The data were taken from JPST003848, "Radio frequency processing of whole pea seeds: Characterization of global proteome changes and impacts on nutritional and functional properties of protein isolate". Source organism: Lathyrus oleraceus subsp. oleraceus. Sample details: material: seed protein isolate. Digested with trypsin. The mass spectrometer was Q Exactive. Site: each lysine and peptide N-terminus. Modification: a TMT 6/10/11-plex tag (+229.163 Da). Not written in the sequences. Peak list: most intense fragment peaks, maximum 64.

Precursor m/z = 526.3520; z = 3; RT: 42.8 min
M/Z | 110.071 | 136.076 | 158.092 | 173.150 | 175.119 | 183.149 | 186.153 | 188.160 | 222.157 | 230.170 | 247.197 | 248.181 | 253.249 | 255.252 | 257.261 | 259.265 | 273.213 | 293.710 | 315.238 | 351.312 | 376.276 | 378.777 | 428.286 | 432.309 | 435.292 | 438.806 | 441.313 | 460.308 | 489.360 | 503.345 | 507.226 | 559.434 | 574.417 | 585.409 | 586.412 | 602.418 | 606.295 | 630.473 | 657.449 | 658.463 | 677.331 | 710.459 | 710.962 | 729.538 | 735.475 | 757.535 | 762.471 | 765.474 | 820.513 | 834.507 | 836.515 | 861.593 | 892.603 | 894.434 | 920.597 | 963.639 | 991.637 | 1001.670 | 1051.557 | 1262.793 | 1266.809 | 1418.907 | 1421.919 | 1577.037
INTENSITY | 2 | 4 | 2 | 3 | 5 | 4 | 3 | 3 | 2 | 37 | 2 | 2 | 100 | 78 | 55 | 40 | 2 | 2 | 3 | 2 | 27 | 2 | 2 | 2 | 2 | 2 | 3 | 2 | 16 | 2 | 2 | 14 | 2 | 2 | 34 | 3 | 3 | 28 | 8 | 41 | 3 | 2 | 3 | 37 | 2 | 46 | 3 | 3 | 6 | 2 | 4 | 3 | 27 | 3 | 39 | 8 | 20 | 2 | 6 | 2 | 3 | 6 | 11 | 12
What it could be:
#1 KAVYAPLK - 0.99
PTMs: only the fixed ones; Molecular formula: C67[13C]12H132N13[15N]3O16; Calculated mass: 1576.0321 Da; Precursor mass error: +1.3 ppm; Matched intensity: 51%; Residues the ladder does not order: K1-A2
Fragment assignments: 376.276 = y1; 489.360 = y2; 586.412 = y3; 293.710 = y3²⁺; 657.449 = y4; 820.513 = y5; 658.463 = b2; 757.535 = b3; 920.597 = b4; 991.637 = b5; 559.434 = a1; 630.473 = a2; 729.538 = a3; 892.603 = a4; 963.639 = a5; 1577.037 = parent; 136.076 = Y immonium; 230.170 = intact tag